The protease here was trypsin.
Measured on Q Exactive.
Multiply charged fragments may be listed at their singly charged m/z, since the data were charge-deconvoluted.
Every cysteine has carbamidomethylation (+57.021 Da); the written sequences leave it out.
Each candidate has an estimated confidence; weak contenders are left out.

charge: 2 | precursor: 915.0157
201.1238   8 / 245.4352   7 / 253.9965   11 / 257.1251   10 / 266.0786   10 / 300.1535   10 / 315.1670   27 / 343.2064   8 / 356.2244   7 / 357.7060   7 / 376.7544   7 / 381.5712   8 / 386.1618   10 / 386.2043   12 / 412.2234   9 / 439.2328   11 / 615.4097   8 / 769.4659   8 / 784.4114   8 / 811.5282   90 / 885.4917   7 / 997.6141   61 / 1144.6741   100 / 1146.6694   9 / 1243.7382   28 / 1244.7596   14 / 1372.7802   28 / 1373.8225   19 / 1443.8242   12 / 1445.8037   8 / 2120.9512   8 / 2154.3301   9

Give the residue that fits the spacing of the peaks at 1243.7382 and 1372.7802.
Here the gap is 129.0420, a match for glutamate (E) with its residue mass of 129.0426.

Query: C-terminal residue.
Residue: lysine (K).

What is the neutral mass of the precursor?
That works out to 1828.017 Da: (m/z − 1.00728) × 2.

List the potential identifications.
SLNAAEVFWPVLLELK
How sure: confident

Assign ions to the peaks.
y(5)+ at 615.4097 | y(7)+ at 811.5282 | y(8)+ at 997.6141 | y(9)+ at 1144.6741 | y(10)+ at 1243.7382 | y(11)+ at 1372.7802 | y(12)+ at 1443.8242 | b(2)+ at 201.1238 | b(3)+ at 315.1670 | b(4)+ at 386.2043 | b(5)-H2O+ at 439.2328 | NAA internal at 257.1251 | AEV internal at 300.1535

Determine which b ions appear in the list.
b2, b3 and b4.